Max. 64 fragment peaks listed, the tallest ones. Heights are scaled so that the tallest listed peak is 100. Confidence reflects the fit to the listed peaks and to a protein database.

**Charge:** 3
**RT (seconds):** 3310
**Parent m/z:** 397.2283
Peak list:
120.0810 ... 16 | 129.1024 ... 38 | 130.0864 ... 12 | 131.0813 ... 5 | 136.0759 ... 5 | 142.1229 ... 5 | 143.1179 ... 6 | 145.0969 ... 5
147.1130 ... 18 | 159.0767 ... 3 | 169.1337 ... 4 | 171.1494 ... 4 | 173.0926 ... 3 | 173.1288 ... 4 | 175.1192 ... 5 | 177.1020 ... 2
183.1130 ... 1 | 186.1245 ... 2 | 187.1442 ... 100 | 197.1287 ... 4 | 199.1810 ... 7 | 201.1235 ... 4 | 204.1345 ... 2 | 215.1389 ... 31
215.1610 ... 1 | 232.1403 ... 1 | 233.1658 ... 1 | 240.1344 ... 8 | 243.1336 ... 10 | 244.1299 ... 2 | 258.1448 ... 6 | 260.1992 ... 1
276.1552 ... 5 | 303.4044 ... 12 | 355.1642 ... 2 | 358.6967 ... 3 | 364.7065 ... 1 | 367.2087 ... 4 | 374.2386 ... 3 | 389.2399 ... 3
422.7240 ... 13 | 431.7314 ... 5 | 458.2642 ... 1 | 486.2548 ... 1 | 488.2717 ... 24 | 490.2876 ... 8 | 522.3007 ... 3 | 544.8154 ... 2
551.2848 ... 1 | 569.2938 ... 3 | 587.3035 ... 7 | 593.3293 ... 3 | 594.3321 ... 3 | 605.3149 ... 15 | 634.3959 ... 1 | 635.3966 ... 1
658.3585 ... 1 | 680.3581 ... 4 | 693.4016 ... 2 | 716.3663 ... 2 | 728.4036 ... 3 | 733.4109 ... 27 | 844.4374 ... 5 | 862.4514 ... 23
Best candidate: TIIEKDTLEK 0.99
Modifications: none | Share of listed intensity explained: 72% | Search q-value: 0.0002 | Precursor neutral mass: 1188.663 Da
Identified fragments: 129.1024: y1-H2O; 130.0864: y1-NH3; 147.1130: y1; 187.1442: a2; 197.1287: b2-H2O; 215.1389: b2; 243.1336: int IE; 244.1299: int KD; 258.1448: y2-H2O; 276.1552: y2; 358.6967: y6-NH3^2+; 367.2087: y6^2+; 389.2399: y3; 422.7240: y7-H2O^2+; 431.7314: y7^2+; 458.2642: int KDTL; 486.2548: int IEKD; 488.2717: y8^2+; 490.2876: y4; 544.8154: y9^2+; 587.3035: y5-H2O; 605.3149: y5; 733.4109: y6; 844.4374: y7-H2O; 862.4514: y7

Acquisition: Proteolysis: trypsin. For these spectra the fragmentation method was HCD.